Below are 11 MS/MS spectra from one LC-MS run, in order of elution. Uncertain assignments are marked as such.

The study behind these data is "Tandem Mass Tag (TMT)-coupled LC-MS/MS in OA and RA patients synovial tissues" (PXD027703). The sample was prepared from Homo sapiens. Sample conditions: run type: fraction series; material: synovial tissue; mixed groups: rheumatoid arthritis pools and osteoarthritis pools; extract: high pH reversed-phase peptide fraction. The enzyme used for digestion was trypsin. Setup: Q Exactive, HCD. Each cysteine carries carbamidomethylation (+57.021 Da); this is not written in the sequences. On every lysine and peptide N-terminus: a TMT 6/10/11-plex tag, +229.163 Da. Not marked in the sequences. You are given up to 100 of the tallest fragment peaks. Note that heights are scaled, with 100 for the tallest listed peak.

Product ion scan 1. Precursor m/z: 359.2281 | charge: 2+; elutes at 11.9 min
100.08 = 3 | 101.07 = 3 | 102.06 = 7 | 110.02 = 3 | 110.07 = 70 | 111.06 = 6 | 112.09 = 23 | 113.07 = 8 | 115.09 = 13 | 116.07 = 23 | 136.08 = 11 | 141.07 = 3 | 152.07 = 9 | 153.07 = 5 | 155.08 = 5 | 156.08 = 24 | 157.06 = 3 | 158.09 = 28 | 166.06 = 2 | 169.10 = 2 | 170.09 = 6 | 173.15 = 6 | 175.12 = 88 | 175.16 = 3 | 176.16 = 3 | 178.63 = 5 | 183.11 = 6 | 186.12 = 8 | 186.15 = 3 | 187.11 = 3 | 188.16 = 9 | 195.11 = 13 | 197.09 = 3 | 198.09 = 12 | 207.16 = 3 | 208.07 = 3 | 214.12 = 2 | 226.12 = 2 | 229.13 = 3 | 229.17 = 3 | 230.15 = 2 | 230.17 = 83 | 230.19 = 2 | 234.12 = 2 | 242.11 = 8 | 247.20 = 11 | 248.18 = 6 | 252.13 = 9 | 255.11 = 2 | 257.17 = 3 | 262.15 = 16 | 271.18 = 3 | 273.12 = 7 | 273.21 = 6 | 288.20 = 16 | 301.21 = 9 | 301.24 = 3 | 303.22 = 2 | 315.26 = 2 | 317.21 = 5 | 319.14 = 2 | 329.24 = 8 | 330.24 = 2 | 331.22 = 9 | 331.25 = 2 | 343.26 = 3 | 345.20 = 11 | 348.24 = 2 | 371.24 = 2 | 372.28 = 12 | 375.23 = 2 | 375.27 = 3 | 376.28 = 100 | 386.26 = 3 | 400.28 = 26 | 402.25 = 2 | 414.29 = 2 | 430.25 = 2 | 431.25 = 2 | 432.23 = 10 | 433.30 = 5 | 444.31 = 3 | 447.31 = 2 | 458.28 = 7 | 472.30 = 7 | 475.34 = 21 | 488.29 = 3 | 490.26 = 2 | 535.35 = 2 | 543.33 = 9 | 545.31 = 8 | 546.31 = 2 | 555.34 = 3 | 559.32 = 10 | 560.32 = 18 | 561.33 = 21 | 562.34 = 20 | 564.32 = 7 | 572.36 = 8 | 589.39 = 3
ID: no peptide assigned

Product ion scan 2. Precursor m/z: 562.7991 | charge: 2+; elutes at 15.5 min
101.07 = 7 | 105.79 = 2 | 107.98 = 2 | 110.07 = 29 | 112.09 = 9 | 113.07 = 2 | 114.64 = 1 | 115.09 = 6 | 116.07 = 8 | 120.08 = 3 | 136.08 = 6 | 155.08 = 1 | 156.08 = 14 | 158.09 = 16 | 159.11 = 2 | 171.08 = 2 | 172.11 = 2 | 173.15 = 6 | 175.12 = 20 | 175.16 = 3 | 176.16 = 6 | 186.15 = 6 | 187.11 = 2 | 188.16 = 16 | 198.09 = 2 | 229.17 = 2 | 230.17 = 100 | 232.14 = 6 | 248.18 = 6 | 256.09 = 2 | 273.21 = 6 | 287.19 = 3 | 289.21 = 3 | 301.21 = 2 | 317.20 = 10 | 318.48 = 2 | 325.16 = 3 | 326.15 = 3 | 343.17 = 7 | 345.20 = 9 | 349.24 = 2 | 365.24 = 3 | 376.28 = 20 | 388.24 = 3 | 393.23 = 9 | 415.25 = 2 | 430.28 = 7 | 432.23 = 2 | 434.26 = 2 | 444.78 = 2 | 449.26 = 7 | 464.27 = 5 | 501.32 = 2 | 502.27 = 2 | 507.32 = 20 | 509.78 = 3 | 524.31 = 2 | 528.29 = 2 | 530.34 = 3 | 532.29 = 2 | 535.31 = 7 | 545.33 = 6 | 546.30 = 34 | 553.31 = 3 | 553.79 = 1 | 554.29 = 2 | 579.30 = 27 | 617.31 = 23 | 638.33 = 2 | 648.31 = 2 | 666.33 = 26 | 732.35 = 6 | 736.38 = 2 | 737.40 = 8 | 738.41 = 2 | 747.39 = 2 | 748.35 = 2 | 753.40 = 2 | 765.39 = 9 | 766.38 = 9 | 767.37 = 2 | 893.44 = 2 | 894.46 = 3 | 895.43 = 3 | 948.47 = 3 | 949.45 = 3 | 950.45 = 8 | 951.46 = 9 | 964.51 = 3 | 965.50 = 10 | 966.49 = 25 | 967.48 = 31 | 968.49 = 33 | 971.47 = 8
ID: no confident match

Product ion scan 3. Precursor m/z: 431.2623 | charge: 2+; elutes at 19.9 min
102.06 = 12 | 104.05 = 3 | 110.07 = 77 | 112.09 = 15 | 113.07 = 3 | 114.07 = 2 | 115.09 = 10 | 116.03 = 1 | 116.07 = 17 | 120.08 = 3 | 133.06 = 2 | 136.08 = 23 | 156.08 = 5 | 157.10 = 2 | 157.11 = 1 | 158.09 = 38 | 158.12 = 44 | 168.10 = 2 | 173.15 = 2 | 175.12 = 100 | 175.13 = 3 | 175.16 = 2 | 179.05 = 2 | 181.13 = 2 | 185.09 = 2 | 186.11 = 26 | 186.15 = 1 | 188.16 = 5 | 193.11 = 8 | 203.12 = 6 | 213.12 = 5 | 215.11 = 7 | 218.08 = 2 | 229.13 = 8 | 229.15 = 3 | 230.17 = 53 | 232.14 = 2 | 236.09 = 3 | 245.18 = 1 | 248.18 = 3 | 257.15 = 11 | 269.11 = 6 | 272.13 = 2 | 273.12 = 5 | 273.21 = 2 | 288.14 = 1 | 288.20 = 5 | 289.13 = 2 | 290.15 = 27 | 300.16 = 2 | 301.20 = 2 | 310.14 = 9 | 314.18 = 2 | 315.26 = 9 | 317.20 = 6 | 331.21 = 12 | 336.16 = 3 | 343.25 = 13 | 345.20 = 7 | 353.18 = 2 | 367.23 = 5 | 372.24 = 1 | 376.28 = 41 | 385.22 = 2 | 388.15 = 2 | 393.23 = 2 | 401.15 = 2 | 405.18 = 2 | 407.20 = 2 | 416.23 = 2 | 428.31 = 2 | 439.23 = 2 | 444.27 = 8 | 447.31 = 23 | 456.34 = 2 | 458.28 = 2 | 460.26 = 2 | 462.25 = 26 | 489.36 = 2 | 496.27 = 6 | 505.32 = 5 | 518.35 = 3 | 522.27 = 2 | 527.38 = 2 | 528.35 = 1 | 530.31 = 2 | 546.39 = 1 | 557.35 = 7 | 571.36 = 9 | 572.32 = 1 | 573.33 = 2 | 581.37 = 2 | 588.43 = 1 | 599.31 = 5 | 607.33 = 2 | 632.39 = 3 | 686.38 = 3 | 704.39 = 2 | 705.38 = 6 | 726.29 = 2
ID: no confident match

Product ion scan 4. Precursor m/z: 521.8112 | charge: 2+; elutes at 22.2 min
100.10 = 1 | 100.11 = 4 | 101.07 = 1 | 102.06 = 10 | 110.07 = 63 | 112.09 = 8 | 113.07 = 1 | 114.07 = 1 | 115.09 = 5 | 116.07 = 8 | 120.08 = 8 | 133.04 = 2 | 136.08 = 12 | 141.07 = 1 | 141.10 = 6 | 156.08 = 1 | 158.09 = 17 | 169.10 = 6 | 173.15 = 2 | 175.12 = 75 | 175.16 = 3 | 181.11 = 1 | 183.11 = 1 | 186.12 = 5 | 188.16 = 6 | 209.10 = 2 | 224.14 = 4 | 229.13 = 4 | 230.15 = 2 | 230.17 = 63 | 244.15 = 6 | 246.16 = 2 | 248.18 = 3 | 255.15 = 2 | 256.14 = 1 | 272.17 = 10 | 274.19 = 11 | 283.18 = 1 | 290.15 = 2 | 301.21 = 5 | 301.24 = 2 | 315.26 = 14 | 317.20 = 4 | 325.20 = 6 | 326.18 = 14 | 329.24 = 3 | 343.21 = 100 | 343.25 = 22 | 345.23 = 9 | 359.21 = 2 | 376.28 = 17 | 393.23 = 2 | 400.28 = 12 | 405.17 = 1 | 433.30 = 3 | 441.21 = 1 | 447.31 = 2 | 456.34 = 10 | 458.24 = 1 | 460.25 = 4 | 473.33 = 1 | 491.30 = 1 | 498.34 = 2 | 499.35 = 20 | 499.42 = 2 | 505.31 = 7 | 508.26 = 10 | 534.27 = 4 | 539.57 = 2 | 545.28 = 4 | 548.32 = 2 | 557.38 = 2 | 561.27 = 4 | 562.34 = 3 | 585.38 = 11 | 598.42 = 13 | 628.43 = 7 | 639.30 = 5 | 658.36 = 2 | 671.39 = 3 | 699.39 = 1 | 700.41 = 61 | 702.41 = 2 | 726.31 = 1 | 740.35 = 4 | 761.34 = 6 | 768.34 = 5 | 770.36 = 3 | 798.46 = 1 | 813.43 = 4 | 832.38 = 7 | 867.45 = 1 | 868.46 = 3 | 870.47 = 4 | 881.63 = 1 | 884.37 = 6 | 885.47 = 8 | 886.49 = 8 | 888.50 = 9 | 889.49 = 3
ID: IIEDPAR
Assignment confidence: 0.55
Lower-ranked matches: another sequence or form, probability 0.45
Peaks accounted for:
y1: 175.12
y3: 343.21
y4: 458.24
b1: 343.25
b2: 456.34
b3: 585.38
b4: 700.41
y1-NH3: 158.09
y2-NH3: 229.13
y3-H2O: 325.20
y3-NH3: 326.18
y4-NH3: 441.21
a1: 315.26
a3: 557.38
E immonium: 102.06
R-NH3 immonium: 112.09
intact tag: 230.17

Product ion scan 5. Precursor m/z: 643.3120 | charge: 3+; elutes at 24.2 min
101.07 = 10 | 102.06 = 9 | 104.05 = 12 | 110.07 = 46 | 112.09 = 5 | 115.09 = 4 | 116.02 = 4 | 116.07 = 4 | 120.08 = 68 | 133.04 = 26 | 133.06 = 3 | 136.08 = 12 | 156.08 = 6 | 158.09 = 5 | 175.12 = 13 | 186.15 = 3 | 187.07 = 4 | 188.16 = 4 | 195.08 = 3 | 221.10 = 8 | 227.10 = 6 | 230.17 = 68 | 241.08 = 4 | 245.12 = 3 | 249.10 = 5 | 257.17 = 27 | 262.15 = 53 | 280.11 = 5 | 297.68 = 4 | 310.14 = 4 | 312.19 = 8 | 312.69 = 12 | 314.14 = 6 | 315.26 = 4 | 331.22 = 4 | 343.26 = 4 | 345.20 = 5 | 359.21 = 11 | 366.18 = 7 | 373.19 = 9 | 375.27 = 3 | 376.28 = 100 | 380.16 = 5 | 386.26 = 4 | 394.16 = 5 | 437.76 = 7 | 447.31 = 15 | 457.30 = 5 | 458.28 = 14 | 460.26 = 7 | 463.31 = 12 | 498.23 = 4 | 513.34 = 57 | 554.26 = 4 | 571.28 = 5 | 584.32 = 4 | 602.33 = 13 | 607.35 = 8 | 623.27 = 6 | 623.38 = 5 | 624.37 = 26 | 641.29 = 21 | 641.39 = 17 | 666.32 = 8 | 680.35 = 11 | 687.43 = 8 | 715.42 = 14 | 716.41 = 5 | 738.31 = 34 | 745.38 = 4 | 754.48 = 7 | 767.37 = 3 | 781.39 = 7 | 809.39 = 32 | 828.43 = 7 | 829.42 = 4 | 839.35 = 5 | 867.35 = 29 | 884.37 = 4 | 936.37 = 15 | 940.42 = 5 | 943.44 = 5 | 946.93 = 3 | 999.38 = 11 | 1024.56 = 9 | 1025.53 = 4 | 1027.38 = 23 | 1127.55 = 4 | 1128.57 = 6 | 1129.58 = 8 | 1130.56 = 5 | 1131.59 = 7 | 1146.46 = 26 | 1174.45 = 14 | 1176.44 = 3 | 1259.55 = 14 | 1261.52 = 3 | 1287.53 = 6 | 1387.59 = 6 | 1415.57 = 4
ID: no reliable match

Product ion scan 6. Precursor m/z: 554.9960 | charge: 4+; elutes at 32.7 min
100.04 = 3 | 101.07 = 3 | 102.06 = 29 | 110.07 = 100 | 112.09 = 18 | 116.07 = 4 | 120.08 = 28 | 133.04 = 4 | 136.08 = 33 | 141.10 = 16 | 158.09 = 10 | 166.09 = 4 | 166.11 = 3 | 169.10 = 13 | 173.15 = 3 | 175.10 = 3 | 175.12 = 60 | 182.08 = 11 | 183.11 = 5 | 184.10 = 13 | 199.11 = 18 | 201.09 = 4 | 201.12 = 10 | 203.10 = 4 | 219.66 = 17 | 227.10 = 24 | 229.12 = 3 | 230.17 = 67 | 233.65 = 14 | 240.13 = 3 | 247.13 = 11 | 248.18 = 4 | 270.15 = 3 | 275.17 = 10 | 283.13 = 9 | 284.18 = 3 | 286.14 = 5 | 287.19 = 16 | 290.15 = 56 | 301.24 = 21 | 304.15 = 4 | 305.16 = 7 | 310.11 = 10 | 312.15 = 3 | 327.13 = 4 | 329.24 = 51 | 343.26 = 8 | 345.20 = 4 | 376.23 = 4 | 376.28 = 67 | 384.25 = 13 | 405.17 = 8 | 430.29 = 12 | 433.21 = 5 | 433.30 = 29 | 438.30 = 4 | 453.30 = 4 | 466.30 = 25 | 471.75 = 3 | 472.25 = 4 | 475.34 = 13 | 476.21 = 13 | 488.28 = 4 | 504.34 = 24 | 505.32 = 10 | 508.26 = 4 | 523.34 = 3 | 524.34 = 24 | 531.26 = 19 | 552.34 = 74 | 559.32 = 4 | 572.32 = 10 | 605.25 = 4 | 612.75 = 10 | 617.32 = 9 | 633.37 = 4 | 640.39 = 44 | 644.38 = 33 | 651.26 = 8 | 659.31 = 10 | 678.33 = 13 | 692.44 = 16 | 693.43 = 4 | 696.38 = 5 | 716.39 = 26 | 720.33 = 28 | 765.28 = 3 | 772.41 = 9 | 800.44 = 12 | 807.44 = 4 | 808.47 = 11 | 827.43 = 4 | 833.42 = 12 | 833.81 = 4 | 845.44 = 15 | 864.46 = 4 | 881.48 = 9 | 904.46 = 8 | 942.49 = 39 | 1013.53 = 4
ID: no confident match

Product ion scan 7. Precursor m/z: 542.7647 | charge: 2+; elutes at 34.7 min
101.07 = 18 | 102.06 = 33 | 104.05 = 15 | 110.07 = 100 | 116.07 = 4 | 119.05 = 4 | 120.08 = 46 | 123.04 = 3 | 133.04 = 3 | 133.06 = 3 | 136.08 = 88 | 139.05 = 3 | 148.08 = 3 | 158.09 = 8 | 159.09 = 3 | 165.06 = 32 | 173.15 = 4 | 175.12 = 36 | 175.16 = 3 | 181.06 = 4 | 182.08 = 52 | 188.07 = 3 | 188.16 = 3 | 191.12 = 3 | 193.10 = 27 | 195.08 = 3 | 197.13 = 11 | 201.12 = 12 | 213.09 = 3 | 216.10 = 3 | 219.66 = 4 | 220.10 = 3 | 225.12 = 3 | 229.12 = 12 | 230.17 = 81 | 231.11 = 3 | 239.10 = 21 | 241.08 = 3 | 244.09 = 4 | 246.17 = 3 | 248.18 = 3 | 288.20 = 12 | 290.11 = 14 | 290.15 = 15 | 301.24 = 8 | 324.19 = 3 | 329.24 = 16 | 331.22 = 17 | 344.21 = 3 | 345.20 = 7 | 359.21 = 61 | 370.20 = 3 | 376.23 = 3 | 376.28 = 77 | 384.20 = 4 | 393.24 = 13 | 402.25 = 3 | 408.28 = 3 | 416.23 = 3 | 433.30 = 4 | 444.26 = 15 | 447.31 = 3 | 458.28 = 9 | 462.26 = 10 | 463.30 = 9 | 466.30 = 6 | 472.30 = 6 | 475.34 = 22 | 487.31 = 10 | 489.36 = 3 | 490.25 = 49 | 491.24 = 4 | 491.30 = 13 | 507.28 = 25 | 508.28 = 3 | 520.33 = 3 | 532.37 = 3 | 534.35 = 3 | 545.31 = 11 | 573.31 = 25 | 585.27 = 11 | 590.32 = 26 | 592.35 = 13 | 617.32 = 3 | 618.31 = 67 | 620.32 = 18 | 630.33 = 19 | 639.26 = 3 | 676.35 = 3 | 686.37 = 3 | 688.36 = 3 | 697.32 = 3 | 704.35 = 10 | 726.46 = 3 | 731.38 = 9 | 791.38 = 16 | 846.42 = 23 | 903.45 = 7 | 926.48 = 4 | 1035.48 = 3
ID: not identified

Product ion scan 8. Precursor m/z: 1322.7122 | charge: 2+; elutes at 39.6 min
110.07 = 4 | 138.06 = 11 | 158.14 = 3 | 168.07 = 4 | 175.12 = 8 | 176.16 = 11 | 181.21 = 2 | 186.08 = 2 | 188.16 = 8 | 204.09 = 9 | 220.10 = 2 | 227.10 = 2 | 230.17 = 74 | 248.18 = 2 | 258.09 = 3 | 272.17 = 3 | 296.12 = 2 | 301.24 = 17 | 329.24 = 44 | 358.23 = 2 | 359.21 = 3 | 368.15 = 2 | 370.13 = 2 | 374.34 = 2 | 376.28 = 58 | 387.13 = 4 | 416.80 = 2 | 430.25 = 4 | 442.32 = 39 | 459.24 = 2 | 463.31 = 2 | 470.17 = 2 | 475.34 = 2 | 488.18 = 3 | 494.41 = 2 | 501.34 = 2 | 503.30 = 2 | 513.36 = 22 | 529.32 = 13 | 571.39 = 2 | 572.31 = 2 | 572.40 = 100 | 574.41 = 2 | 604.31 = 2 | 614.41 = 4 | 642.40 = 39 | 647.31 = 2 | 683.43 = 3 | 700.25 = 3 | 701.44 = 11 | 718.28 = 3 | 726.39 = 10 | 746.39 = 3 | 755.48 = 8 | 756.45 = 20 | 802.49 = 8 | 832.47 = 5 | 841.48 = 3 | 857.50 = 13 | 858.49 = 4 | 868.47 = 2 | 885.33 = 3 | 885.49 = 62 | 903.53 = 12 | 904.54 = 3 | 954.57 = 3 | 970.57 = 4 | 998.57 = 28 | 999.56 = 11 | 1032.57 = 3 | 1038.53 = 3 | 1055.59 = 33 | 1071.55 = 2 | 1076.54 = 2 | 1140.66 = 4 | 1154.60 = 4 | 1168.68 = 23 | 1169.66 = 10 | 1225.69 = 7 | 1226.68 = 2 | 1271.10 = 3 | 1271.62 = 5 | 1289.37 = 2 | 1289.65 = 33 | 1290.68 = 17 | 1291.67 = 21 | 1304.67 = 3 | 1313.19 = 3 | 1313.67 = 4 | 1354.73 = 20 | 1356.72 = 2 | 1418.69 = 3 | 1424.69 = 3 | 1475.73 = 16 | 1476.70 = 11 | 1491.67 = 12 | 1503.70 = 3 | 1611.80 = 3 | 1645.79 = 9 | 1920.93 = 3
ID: unidentified

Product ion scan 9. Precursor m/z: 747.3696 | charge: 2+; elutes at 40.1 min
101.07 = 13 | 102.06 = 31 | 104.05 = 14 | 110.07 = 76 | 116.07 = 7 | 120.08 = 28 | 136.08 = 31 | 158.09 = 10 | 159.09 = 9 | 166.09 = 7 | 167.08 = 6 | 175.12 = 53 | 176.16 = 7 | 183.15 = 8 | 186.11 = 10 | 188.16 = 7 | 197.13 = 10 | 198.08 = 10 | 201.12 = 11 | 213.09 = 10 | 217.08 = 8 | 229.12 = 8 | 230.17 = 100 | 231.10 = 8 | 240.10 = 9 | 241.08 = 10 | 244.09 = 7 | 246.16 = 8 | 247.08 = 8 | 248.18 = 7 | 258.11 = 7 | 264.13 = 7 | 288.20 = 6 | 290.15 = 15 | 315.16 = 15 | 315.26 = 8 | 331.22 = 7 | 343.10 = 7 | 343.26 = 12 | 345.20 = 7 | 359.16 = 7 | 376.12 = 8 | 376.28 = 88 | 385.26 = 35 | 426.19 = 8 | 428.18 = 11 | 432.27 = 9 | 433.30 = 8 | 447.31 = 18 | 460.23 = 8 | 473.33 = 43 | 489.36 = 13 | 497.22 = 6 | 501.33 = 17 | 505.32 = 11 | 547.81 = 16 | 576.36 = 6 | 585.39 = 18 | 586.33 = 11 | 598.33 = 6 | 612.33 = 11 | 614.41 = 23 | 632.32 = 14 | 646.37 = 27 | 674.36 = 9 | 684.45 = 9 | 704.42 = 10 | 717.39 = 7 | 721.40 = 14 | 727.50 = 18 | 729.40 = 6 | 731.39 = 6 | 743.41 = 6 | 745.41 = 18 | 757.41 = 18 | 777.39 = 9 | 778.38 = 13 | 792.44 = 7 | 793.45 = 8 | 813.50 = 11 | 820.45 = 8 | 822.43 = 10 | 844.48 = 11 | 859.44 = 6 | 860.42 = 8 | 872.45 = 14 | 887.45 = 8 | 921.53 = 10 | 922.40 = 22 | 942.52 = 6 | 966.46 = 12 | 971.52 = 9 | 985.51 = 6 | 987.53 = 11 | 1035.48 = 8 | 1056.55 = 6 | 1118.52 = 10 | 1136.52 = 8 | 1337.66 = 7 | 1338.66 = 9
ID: none found

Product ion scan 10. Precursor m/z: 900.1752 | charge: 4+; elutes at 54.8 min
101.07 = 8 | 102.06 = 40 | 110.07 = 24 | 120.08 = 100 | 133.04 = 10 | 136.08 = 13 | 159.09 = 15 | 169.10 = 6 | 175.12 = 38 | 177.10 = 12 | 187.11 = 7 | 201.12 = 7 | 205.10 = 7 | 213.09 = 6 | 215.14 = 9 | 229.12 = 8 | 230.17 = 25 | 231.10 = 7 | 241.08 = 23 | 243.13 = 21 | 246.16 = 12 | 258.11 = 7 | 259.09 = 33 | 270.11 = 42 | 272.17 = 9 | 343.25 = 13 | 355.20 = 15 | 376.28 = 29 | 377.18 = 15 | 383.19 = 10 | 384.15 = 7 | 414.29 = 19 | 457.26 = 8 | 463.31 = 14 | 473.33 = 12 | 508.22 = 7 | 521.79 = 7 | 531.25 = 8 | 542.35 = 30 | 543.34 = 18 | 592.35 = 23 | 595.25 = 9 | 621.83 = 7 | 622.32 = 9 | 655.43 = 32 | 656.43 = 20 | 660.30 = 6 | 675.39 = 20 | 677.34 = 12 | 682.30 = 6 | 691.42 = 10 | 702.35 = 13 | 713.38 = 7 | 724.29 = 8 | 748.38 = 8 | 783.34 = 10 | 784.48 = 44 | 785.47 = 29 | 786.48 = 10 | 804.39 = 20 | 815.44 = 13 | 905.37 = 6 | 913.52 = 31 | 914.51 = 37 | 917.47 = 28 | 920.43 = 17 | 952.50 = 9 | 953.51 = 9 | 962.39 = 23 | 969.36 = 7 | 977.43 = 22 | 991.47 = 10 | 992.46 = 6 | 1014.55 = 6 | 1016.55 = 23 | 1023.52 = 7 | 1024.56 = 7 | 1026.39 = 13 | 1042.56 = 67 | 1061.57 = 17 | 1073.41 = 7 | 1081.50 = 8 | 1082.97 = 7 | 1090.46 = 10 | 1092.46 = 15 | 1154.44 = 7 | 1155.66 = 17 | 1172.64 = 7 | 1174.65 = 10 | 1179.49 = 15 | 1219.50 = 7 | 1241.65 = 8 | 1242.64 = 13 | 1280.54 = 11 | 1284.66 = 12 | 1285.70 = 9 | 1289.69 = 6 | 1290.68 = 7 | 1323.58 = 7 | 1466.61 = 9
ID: unassigned

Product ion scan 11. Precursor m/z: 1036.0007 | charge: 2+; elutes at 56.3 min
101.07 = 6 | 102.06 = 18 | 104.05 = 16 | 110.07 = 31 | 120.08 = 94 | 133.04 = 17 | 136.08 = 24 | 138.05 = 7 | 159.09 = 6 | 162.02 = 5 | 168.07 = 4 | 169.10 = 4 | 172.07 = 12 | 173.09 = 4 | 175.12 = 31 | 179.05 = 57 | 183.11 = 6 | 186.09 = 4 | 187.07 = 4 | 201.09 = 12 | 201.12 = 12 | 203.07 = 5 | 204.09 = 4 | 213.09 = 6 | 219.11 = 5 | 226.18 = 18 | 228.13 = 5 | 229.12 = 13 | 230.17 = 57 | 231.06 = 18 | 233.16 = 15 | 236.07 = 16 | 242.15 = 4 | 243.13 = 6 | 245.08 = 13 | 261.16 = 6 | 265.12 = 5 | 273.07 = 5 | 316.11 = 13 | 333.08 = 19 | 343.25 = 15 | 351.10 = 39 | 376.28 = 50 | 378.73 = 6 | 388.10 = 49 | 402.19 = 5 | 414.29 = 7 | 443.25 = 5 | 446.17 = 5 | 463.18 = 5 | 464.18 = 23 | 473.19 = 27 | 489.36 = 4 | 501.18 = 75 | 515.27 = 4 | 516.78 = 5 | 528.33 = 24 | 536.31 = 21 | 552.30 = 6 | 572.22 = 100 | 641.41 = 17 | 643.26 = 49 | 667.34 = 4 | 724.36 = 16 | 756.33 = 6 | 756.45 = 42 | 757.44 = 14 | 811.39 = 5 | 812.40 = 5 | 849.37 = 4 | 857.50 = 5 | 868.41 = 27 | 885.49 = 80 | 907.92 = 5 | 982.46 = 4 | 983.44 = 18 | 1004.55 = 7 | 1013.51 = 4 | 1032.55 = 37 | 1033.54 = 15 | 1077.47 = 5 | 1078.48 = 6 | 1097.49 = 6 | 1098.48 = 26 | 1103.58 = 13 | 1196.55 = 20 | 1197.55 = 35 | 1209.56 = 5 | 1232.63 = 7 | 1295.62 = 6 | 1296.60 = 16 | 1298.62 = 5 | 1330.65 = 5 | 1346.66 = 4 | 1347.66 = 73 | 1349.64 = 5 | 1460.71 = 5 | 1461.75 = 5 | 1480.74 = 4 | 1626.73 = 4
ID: no confident match